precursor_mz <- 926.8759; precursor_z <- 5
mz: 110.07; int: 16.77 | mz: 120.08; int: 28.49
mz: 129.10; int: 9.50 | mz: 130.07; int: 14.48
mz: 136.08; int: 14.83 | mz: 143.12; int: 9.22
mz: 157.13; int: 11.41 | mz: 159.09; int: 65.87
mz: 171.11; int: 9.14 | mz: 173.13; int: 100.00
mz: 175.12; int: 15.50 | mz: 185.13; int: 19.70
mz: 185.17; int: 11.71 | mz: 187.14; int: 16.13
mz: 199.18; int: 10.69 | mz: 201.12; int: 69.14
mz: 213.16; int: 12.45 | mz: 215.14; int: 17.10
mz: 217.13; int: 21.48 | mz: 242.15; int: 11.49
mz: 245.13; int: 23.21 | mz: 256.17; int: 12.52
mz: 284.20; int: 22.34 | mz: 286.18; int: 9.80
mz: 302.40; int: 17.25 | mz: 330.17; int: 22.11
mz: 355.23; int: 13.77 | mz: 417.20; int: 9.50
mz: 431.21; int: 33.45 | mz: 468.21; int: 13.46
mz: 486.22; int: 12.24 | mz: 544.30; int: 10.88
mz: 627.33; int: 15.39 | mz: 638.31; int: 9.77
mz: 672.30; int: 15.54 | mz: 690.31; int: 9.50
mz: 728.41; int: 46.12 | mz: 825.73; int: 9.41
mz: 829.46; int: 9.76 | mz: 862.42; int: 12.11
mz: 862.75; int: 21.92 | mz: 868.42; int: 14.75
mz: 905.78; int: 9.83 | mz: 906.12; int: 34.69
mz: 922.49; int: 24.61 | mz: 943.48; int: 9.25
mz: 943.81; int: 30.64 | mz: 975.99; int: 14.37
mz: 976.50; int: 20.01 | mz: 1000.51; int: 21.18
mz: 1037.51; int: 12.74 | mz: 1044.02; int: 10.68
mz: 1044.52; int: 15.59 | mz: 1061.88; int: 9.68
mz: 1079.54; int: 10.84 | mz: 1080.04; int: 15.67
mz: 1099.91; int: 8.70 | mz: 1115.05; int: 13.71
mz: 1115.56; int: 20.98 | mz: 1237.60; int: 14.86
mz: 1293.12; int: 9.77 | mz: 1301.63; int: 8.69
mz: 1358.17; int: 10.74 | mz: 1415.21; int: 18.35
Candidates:
1. SLESSWPFWLTLALAVILQNMAAHWVFLETHDGHPQLTNR selected as M+1 (confidence 0.85)
Explained intensity: 80%
From protein: Receptor for retinol uptake STRA6 (STRA6, Q9BX79)
Protein positions: 468-507
Observed mass: 4629.343 Da (M+1 peak)
Ion assignments:
mz: 110.07; int: 16.77; annotation: imm(H) | mz: 120.08; int: 28.49; annotation: imm(F)
mz: 129.10; int: 9.50; annotation: n/a | mz: 130.07; int: 14.48; annotation: n/a
mz: 136.08; int: 14.83; annotation: n/a | mz: 143.12; int: 9.22; annotation: int. AV-CO
mz: 157.13; int: 11.41; annotation: int. LA-CO | mz: 159.09; int: 65.87; annotation: imm(W)
mz: 171.11; int: 9.14; annotation: int. AV | mz: 173.13; int: 100.00; annotation: a_2
mz: 175.12; int: 15.50; annotation: y_1 | mz: 185.13; int: 19.70; annotation: int. LA
mz: 185.17; int: 11.71; annotation: int. VI-CO | mz: 187.14; int: 16.13; annotation: int. LT-CO
mz: 199.18; int: 10.69; annotation: n/a | mz: 201.12; int: 69.14; annotation: b_2
mz: 213.16; int: 12.45; annotation: int. VI | mz: 215.14; int: 17.10; annotation: int. LT
mz: 217.13; int: 21.48; annotation: int. PF-CO | mz: 242.15; int: 11.49; annotation: int. LQ
mz: 245.13; int: 23.21; annotation: int. PF | mz: 256.17; int: 12.52; annotation: int. ALA
mz: 284.20; int: 22.34; annotation: int. LAV | mz: 286.18; int: 9.80; annotation: int. TLA
mz: 302.40; int: 17.25; annotation: n/a | mz: 330.17; int: 22.11; annotation: b_3
mz: 355.23; int: 13.77; annotation: int. ILQ | mz: 417.20; int: 9.50; annotation: b_4
mz: 431.21; int: 33.45; annotation: int. WPF | mz: 468.21; int: 13.46; annotation: n/a
mz: 486.22; int: 12.24; annotation: b_5-H2O | mz: 544.30; int: 10.88; annotation: int. PFWL
mz: 627.33; int: 15.39; annotation: n/a | mz: 638.31; int: 9.77; annotation: y_11++
mz: 672.30; int: 15.54; annotation: b_6-H2O | mz: 690.31; int: 9.50; annotation: b_6
mz: 728.41; int: 46.12; annotation: y_6 | mz: 825.73; int: 9.41; annotation: n/a
mz: 829.46; int: 9.76; annotation: n/a | mz: 862.42; int: 12.11; annotation: n/a
mz: 862.75; int: 21.92; annotation: n/a | mz: 868.42; int: 14.75; annotation: n/a
mz: 905.78; int: 9.83; annotation: y_23+++ | mz: 906.12; int: 34.69; annotation: y_23+++ isotope
mz: 922.49; int: 24.61; annotation: y_8 | mz: 943.48; int: 9.25; annotation: y_24+++
mz: 943.81; int: 30.64; annotation: y_24+++ isotope | mz: 975.99; int: 14.37; annotation: n/a
mz: 976.50; int: 20.01; annotation: y_25+++ | mz: 1000.51; int: 21.18; annotation: n/a
mz: 1037.51; int: 12.74; annotation: y_9 | mz: 1044.02; int: 10.68; annotation: y_17++
mz: 1044.52; int: 15.59; annotation: y_17++ isotope | mz: 1061.88; int: 9.68; annotation: n/a
mz: 1079.54; int: 10.84; annotation: y_18++ | mz: 1080.04; int: 15.67; annotation: y_18++ isotope
mz: 1099.91; int: 8.70; annotation: n/a | mz: 1115.05; int: 13.71; annotation: y_19++
mz: 1115.56; int: 20.98; annotation: y_19++ isotope | mz: 1237.60; int: 14.86; annotation: y_21++
mz: 1293.12; int: 9.77; annotation: y_22-NH3++ | mz: 1301.63; int: 8.69; annotation: y_22++
mz: 1358.17; int: 10.74; annotation: y_23++ | mz: 1415.21; int: 18.35; annotation: n/a

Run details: Source species: Homo sapiens. Conditions of this sample: strain: U2OS; material: cells; treatment: MG132 (proteasome inhibitor); dose: 10 µM; time: 4 h; medium: DMEM with 10% fetal bovine serum; extract: diGly (K-ε-GG) antibody enrichment; fraction: pool P2. The protein sample was treated with trypsin for digestion. Fragmentation: HCD; instrument: Q Exactive.